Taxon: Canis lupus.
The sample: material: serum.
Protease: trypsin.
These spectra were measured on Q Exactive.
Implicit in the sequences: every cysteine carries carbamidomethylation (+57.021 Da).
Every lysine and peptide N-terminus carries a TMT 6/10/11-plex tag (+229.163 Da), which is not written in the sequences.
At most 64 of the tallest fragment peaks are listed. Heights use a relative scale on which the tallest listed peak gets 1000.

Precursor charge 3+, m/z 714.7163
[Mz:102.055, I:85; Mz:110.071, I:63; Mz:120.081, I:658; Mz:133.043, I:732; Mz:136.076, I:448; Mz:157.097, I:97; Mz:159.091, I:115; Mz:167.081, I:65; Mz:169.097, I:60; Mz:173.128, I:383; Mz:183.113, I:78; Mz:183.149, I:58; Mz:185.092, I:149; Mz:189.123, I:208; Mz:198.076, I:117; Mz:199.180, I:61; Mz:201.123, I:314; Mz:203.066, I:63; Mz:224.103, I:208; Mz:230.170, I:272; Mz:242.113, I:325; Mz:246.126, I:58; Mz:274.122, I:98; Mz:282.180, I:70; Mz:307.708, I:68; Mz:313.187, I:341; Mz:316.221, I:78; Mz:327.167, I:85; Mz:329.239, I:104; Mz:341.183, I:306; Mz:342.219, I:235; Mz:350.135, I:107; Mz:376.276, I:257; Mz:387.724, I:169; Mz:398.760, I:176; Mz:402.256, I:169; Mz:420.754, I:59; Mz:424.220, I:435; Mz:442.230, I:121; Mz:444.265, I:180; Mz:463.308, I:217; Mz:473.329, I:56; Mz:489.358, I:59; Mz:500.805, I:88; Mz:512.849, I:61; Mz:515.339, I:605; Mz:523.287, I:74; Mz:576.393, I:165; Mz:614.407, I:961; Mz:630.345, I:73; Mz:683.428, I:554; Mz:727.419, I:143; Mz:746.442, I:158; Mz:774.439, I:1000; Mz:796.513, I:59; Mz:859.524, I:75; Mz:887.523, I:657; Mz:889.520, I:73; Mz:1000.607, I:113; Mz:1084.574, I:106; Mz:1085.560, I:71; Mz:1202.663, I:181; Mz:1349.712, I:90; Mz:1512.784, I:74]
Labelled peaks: y2 +VA at 189.123 | y7 at 630.345 | b2 +AT at 402.256 | b3 +L at 515.339 | b4 +V at 614.407 | b5 +C at 774.439 | b6 +L at 887.523 | b7 +I at 1000.607 | b9 +SD at 1202.663 | b11 +FY at 1512.784 | a5 at 746.442 | a6 at 859.524 | int. PSG-H2O at 224.103 | int. PSG at 242.113 | int. PSGV at 341.183 | int. SDF at 350.135 | int. PSGVT at 442.230 | imm. F at 120.081 | imm. C(cam) at 133.043 | imm. Y at 136.076 | whole tag at 230.170
Match: ATLVCLISDFYPSGVTVA
Probability correct: 99%
Competing matches: none close
Mods: only the fixed ones
Elemental formula: C95[13C]4H157N20[15N]O29S
Precursor mass error: -0.5 ppm
Bond coverage: 9 of 17